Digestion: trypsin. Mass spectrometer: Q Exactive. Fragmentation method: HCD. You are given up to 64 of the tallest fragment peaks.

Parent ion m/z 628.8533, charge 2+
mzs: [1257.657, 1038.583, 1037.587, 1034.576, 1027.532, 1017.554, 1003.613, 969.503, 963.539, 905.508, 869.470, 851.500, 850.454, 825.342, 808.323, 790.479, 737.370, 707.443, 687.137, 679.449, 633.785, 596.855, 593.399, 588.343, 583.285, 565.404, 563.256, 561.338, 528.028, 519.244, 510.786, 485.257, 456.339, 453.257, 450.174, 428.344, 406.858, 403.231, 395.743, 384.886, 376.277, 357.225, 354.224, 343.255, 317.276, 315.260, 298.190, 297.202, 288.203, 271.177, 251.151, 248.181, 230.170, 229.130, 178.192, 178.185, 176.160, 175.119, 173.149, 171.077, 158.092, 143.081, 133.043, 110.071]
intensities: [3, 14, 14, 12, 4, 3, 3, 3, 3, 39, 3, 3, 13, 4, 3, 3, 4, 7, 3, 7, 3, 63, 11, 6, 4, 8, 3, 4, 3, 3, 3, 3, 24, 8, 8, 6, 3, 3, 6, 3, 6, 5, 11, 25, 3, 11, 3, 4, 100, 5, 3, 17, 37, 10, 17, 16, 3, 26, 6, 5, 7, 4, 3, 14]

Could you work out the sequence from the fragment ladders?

The precursor's neutral mass is 1255.692 Da, given m/z 628.8533 and charge 2+.

The y series goes from the C-terminus, and its starting value is water plus a proton (19.018):
y1 175.119: +156.101 = R
y2 288.203: +113.084 = L/I
y3 403.231: +115.028 = D
Taking the last y ion from MH+ leaves 853.47 = a gap, left open

b ladder as read from the N-terminus, with a proton (1.007) as the base:
b1 343.255: +342.248 = L/I with the terminal +229.16
b2 456.339: +113.084 = L/I
b3 593.399: +137.060 = H
b4 707.443: +114.044 = N
b6 969.503: +262.060 = a mass that would fit D + M(+15.99)
Taking water and the last b ion from MH+ leaves 269.19 = a mass that would fit L/I + R

b 707.443 plus y 403.231 differs from the neutral mass plus two protons by 147.03 = M(+15.99)

The peptide that matches is [TMT6plex]-LIHNM[Oxidation]DLR, with a calculated mass of 1255.691 Da. Caveat: nothing in these steps tells L from I.

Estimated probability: 99%
Annotated peaks: y2 at 288.20; p-CH4SO++ at 596.86; b6-CH4SO at 905.51; tag ion at 230.17; y1 at 175.12; b1 at 343.26; b2 at 456.34; imm. H at 110.07; y7-CH4SO at 850.45; b3 at 593.40; b4++ at 354.22; a1 at 315.26; a3 at 565.40; b4 at 707.44; y1-NH3 at 158.09; a4 at 679.45; a2 at 428.34; y2-NH3 at 271.18; y6-CH4SO at 737.37; b6 at 969.50; y3 at 403.23; int(IH) at 251.15; b5-CH4SO at 790.48; b6++ at 485.26